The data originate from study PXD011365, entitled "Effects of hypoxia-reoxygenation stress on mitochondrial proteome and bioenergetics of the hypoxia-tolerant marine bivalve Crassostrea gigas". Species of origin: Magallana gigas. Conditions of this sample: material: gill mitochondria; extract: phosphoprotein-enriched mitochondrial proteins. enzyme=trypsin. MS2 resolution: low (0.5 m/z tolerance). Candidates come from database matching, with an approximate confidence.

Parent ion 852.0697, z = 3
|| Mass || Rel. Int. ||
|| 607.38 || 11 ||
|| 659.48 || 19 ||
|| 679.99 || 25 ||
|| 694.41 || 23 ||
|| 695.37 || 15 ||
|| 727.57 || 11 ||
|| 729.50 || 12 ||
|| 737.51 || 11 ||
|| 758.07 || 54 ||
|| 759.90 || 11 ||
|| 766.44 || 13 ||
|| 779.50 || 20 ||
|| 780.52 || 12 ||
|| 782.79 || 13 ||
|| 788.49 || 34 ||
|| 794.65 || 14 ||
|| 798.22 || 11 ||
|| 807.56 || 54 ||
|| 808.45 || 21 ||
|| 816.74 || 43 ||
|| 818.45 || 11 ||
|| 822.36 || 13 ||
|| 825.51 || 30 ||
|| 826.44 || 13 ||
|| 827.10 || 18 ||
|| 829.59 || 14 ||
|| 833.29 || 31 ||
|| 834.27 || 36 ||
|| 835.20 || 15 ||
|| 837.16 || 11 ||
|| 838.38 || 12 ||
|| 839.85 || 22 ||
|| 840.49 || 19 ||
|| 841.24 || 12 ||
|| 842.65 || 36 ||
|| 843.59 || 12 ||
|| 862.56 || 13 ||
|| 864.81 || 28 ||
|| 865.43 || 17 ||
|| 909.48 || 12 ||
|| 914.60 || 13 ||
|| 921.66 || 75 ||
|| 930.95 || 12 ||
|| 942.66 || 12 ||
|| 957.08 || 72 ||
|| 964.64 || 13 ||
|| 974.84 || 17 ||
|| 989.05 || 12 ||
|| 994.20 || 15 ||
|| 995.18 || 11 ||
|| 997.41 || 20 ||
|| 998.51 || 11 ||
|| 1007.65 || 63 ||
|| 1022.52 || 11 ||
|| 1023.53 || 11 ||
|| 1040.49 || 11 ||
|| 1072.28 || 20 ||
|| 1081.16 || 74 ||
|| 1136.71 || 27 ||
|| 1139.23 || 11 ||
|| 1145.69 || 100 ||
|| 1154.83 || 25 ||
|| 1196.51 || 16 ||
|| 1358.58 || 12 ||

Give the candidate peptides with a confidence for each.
{"TYEFTALDVRPAFDSFSAVM[Oxidation]DR": 0.99}

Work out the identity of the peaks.
607.38 -> y5, 694.41 -> y6, 841.24 -> y7, 1358.58 -> y12, 679.99 -> y12^2+, 758.07 -> y13^2+, 807.56 -> y14^2+, 864.81 -> y15^2+, 921.66 -> y16^2+, 957.08 -> y17^2+, 1007.65 -> y18^2+, 1081.16 -> y19^2+, 1145.69 -> y20^2+, 1040.49 -> b9, 1196.51 -> b10, 930.95 -> b16^2+, 1022.52 -> b9-18

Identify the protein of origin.
Holocytochrome c-type synthase (CGI_10004088, K1PBV7), residues 247 to 268.

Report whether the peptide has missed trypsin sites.
Zero.

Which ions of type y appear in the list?
y5, y6, y7, y12, y13, y14, y15, y16, y17, y18, y19 and y20.

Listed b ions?
b9, b10 and b16.